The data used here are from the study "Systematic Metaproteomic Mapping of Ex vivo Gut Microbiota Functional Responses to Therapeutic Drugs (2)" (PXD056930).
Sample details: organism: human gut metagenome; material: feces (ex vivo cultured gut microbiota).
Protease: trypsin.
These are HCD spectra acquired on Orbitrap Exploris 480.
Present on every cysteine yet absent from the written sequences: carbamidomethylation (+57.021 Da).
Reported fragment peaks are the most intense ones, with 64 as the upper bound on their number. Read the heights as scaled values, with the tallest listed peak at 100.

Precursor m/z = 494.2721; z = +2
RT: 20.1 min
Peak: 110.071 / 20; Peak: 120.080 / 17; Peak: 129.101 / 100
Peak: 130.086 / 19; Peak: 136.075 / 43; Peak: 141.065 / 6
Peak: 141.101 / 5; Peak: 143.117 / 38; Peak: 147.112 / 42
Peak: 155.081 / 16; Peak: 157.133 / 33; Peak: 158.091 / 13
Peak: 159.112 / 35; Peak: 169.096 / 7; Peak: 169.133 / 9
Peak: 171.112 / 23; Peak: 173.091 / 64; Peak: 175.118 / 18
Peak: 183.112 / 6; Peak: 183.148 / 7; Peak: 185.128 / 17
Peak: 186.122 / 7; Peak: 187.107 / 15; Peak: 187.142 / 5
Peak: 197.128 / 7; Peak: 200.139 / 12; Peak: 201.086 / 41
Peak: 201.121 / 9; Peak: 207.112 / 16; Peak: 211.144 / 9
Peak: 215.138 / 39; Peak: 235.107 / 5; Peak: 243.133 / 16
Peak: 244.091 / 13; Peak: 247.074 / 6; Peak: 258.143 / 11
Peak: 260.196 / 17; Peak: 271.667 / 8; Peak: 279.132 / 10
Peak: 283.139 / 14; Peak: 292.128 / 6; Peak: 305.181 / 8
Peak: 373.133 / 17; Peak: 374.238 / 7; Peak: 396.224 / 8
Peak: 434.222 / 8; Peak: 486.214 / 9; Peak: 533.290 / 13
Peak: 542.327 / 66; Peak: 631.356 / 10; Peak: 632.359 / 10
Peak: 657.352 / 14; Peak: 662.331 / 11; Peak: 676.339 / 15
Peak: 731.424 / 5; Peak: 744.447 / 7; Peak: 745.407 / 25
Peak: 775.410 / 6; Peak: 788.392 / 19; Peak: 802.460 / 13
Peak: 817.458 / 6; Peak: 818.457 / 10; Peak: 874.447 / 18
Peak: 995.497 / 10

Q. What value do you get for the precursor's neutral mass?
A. A neutral mass of 986.530 Da follows from (m/z − 1.00728) × 2.

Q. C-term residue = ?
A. K (lysine).

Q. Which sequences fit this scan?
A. LENEEIIK [almost certain]

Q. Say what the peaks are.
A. 129.101 -> y1-H2O, 130.086 -> y1-NH3, 147.112 -> y1, 215.138 -> a2, 243.133 -> b2, 260.196 -> y2, 486.214 -> b4, 745.407 -> y6, 874.447 -> y7

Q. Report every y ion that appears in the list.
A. y1, y2, y6 and y7.

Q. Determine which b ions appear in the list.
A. b2 and b4.

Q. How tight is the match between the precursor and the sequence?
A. Calculated m/z 494.2715 implies an error of +1.2 ppm.